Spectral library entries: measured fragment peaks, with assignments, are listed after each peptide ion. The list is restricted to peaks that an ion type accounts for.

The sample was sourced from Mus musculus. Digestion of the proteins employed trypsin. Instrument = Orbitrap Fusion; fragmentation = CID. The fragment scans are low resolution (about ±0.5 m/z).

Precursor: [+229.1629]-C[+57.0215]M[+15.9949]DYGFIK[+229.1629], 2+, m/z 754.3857
- 376.4 -- 83 [y1+]
- 636.6 -- 26 [y3+]
- 652.4 -- 56 [b3+]
- 693.6 -- 19 [y4+]
- 745.6 -- 94 [precursor-H2O++]
- 815.4 -- 46 [b4+]
- 856.7 -- 100 [y5+]
- 1019.6 -- 23 [b6+]
- 1132.7 -- 26 [b7+]
How sure: high